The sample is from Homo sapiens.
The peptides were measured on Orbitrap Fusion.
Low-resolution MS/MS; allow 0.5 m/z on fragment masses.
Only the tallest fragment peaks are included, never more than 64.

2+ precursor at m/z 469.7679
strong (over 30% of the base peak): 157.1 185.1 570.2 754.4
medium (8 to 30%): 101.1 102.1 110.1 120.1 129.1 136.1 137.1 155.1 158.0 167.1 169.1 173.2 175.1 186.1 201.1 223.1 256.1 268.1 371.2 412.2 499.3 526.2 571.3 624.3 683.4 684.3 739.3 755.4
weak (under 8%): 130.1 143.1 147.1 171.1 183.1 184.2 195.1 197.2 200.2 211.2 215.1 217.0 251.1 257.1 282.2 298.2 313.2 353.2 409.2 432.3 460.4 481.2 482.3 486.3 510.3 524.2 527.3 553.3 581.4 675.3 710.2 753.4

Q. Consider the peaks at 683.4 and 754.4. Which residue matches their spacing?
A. A difference of 71.0 is observed; it matches alanine (A), residue mass 71.0.

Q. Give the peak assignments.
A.
a2: 157.1
b2-18 or y1-18: 167.1
y1 or b2: 185.1
b3: 256.1
y2-18: 282.2
y3-18: 353.2
y3: 371.2
a5: 412.2
y4-18: 481.2
y4: 499.3
y5-17: 553.3
y5: 570.2
y5+i: 571.3
y6: 683.4
y6+i: 684.3
y7: 754.4
y7+i: 755.4

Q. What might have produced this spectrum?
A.
1. ALALAQADR(+10) (confidence 99%)

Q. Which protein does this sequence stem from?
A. Protein CIP2A (CIP2A, Q8TCG1), residues 648 to 656.

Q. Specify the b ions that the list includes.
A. b3.

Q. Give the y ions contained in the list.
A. y3, y4, y5, y6 and y7.

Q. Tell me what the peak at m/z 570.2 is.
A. m/z 570.2 is labelled y5, which refers to the last 5 residues (AQADR), charge 1+.